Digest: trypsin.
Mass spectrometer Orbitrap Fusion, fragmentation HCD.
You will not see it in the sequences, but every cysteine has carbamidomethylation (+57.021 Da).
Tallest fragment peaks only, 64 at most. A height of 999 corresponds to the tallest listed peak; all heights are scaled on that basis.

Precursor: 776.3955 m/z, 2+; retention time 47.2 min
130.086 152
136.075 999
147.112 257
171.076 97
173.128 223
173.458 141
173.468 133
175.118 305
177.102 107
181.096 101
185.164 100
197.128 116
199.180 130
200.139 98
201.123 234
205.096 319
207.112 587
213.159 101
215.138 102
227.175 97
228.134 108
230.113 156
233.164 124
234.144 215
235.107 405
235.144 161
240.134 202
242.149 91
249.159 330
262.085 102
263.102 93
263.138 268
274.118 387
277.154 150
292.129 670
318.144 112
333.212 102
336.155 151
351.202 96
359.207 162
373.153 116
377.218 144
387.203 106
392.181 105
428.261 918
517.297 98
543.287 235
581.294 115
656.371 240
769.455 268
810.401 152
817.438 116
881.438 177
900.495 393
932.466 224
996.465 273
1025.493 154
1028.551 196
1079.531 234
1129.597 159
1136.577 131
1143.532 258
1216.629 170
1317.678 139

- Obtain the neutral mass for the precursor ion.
  Applying (m/z − 1.00728) × 2 yields 1550.776 Da.

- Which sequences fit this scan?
  AYTSTQMLLDGPVR, very high, 99%

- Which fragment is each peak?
  175.118: y1 | 428.261: y4 | 543.287: y5 | 656.371: y6 | 769.455: y7 | 900.495: y8 | 1028.551: y9 | 1129.597: y10 | 1216.629: y11 | 1317.678: y12 | 235.107: b2 | 336.155: b3 | 318.144: b3-18 | 207.112: a2 | 136.075: imm(Y)

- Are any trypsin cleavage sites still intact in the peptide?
  There are none.